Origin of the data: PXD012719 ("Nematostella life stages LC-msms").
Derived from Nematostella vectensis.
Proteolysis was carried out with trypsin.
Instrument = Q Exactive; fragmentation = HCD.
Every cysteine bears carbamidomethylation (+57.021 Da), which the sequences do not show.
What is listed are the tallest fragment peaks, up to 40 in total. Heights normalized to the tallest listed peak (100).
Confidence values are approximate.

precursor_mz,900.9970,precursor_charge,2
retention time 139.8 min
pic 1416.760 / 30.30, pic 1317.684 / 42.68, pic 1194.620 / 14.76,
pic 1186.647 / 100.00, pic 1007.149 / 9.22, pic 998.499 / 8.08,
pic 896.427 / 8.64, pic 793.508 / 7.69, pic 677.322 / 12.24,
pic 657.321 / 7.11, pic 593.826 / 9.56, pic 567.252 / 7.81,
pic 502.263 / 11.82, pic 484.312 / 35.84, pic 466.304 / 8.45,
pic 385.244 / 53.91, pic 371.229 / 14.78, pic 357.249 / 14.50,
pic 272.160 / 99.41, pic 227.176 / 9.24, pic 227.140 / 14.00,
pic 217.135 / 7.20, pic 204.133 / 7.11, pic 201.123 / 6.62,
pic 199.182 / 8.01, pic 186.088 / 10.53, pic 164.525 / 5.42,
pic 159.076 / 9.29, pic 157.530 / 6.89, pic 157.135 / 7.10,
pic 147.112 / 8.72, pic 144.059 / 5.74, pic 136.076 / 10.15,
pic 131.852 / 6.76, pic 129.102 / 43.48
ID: SALIVMPVSLITNWEK, 0.90
Formula: C83H137N19O23S; Precursor error: -3.4 ppm; Matched intensity: 74%; Bond coverage: 7 of 15; Protein match: DNA excision repair protein ERCC-6-like (NEMVEDRAFT_v1g110916, A7SAF5); Protein positions: 137-152; Protein's organism: Nematostella vectensis; Neutral mass: 1799.979 Da; Residues whose order the peaks leave open: S1-A2, P7-I11, T12-E15
Peak labels: y10 = 1186.647, b3 = 272.160, b4 = 385.244, y1-H2O = 129.102, y11 = 1317.684, b5 = 484.312, y12 = 1416.760, a4 = 357.249, y5 = 677.322, y10++ = 593.826, b2 = 159.076, int. LI = 227.176, y1 = 147.112, b5-H2O = 466.304, int. LI-CO = 199.182, int. SL = 201.123